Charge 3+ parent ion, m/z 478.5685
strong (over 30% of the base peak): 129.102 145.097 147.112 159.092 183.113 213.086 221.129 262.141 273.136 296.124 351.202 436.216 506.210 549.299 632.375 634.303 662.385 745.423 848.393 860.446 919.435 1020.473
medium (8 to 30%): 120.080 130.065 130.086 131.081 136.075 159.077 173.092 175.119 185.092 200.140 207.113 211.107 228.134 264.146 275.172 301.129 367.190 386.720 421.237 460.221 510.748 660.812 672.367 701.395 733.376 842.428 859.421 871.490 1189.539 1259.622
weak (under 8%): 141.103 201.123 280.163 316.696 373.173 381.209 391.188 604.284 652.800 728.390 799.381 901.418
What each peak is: 147.112 y1 +K, 262.141 y2 +D, 391.188 y3 +E, 506.210 y4 +D, 634.303 y5 +K, 733.376 y6 +V, 367.190 y6++, 848.393 y7 +D, 919.435 y8 +A, 460.221 y8++, 1020.473 y9 +T, 510.748 y9++, 660.812 y11++ +NW, 228.134 b2 +LN, 129.102 y1-H2O, 130.086 y1-NH3, 373.173 y3-H2O, 901.418 y8-H2O, 1189.539 y10-NH3, 211.107 b2-NH3, 200.140 a2, 159.092 imm(W)
Ranking:
1. LNWTADVKDEDK 0.99
Mods: none; Molecular formula: C62H96N16O23; Monoisotopic mass: 1432.6834 Da; Share of listed intensity explained: 37%; Bond coverage: 11 of 11; Protein: WD repeat-containing protein 3 (LOC113492037, A0A7E5VA11); Position in protein: 220-231; Order taken from the database: none

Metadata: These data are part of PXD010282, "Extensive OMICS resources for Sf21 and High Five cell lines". The study covers Spodoptera frugiperda and Trichoplusia ni. Sample conditions: strain: High Five; material: cells; extract: tryptic peptides, high pH reversed-phase prefractionated; method: MaxQuant Andromeda peak list, HCD FTMS. Enzymatic digestion was performed using trypsin. Peaks come from MaxQuant's processed lists, in which most multiply charged fragments are given as 1+.